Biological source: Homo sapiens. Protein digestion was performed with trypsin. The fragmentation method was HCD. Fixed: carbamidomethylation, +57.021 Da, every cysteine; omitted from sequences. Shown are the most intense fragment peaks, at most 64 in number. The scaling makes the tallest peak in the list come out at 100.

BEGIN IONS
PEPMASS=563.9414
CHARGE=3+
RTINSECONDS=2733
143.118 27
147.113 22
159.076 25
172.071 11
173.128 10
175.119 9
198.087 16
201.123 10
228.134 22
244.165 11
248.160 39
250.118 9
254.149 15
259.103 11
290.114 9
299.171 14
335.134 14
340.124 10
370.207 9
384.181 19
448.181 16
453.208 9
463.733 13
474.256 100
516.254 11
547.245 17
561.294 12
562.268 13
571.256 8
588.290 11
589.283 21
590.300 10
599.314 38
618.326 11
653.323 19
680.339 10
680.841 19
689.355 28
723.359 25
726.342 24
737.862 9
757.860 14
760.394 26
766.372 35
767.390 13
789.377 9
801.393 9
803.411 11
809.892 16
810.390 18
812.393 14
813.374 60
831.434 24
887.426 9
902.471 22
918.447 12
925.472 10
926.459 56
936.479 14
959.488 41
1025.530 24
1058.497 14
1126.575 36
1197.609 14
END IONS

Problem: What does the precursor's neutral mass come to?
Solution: 1688.802 Da = 3 × (m/z − 1.00728).

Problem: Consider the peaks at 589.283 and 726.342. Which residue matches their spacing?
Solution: The step is 137.059; histidine (H) has residue mass 137.059 and matches it.

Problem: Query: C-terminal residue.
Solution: It is lysine (K).

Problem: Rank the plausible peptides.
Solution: ASGNYATVISHN[Deamidated]PETK
Posterior probability: 0.99
Runners-up: nothing close

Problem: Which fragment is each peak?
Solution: {"y1": 147.113, "y2": 248.160, "y4": 474.256, "y5": 589.283, "y6": 726.342, "y7": 813.374, "y8": 926.459, "y8++": 463.733, "y9": 1025.530, "y10": 1126.575, "y11": 1197.609, "y11++": 599.314, "y12++": 680.841, "y13++": 737.862, "y14++": 766.372, "y15++": 809.892, "b2": 159.076, "y11-H2O++": 590.300, "y14-NH3++": 757.860, "b3-H2O": 198.087, "internal-GN": 172.071, "internal-TV-CO": 173.128, "internal-TV": 201.123, "internal-SGN": 259.103, "internal-GNY": 335.134, "internal-SHN[Deamidated]": 340.124, "internal-ISHN[Deamidated]": 453.208, "y15++ M+1": 810.390}

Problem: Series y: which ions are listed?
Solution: y1, y2, y4, y5, y6, y7, y8, y9, y10, y11, y12, y13, y14 and y15.

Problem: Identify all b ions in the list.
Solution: b2.

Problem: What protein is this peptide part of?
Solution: Large ribosomal subunit protein uL2 (RPL8, P62917), residues 129 to 144.

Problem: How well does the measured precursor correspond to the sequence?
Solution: Error in ppm: +1.1 (calculated m/z 563.9408).